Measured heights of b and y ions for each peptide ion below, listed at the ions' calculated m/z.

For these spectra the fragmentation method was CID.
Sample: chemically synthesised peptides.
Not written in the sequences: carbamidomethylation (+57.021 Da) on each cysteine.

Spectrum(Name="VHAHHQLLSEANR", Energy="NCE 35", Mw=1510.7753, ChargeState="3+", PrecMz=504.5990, mz=[175.119,237.135,288.640,289.162,291.648,308.172,345.182,355.678,360.199,401.725,412.220,445.231,465.754,468.762,489.242,512.278,534.283,576.274,576.799,582.290,602.813,612.318,638.331,669.339,689.358,706.861,710.348,802.442,823.432,930.500,1067.559], rel=[6,19,2,3,2,5,2,48,10,2,75,10,20,41,18,3,21,62,20,13,17,3,100,5,38,3,3,19,3,4,3], assignment=["y1","b2","y5^2","y2","b5^2","b3","y6^2","b6^2","y3","y7^2","b7^2","b4","y8^2","b8^2","y4","b9^2","y9^2","y5","b10^2","b5","y10^2","b11^2","y11^2","b12^2","y6","y12^2","b6","y7","b7","y8","y9"])

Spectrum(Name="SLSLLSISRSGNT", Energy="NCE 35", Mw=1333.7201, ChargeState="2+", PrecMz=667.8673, mz=[201.123,234.108,288.155,291.130,378.162,401.239,467.751,479.290,514.324,522.806,524.293,534.263,551.317,567.809,601.356,608.338,621.295,624.351,714.440,734.379,801.472,821.411,934.495,957.573,1044.605,1047.579,1101.626,1134.611,1215.669], rel=[2,3,3,3,25,7,4,3,20,3,2,52,5,10,15,52,75,5,11,26,13,78,21,100,25,3,19,6,1], assignment=["b2","y2","b3","y3","y4","b4","y9^2","b9^2","b5","b10^2","y10^2","y5","b11^2","y11^2","b6","b12^2","y6","y12^2","b7","y7","b8","y8","y9","b9","b10","y10","b11","y11","b12"])

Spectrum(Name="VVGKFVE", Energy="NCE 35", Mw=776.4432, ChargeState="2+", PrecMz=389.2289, mz=[148.060,199.144,315.702,579.314,630.397,678.382], rel=[3,29,1,100,8,6], assignment=["y1","b2","b6^2","y5","b6","y6"])

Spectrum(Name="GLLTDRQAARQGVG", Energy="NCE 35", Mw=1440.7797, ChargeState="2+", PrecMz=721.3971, mz=[284.197,360.188,385.245,463.756,471.765,500.271,516.289,529.279,541.807,579.802,587.326,605.836,634.347,636.344,656.373,658.363,683.881,692.886,784.431,786.422,855.468,926.505,1082.607], rel=[1,2,2,10,100,1,6,2,18,3,8,3,9,4,7,11,9,7,3,13,6,10,1], assignment=["b3","y4","b4","b9^2","y9^2","b5","y5","y10^2","b10^2","y11^2","y6","b11^2","b12^2","y12^2","b6","y7","b13^2","y13^2","b7","y8","b8","b9","b10"])